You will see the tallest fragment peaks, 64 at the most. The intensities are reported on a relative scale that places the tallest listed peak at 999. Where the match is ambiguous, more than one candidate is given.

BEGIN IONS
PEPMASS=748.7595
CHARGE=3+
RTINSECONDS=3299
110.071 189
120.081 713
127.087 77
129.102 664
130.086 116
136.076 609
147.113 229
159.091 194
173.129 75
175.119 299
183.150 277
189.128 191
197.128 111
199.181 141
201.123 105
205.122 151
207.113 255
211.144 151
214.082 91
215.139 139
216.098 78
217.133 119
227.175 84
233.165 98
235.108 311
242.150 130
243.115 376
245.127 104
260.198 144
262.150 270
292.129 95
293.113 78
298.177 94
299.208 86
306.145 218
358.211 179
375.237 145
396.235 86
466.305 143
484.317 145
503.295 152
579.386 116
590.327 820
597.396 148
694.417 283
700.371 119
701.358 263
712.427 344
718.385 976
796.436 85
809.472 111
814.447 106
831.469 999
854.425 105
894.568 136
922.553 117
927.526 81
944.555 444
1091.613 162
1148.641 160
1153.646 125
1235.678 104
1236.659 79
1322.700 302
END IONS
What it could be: {"ELKILDPISSGFLLQSQLSR": "99%"}
Modified residues: none
Calculated monoisotopic mass: 2243.2525 Da
Precursor error: +1.8 ppm
Intensity explained: 68%
Cleavages seen: 16 of 19
Order not shown by the fragments: E1-I4
Ion assignments: 175.119 is y(1) | 262.150 is y(2) | 375.237 is y(3) | 503.295 is y(4) | 590.327 is y(5) | 718.385 is y(6) | 831.469 is y(7) | 944.555 is y(8) | 1091.613 is y(9) | 1148.641 is y(10) | 1235.678 is y(11) | 1322.700 is y(12) | 484.317 is b(4) | 597.396 is b(5) | 712.427 is b(6) | 809.472 is b(7) | 922.553 is b(8) | 1153.646 is b(11) | 245.127 is y(2)-NH3 | 358.211 is y(3)-NH3 | 700.371 is y(6)-H2O | 701.358 is y(6)-NH3 | 814.447 is y(7)-NH3 | 927.526 is y(8)-NH3 | 466.305 is b(4)-H2O | 579.386 is b(5)-H2O | 694.417 is b(6)-H2O | 396.235 is b(7)-H2O++ | 215.139 is a(2) | 894.568 is a(8) | 173.129 is internal-IS-CO | 183.150 is internal-PI-CO | 199.181 is internal-IL-CO | 201.123 is internal-IS | 211.144 is internal-PI | 216.098 is internal-QS | 227.175 is internal-IL | 242.150 is internal-LQ | 292.129 is internal-SGF | 298.177 is internal-PIS | 120.081 is F immonium

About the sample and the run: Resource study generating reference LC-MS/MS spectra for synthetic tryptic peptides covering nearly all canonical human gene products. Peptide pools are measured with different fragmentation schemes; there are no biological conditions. Conditions of this sample: run type: standard. Acquired with HCD fragmentation. The sample consists of synthetic peptides.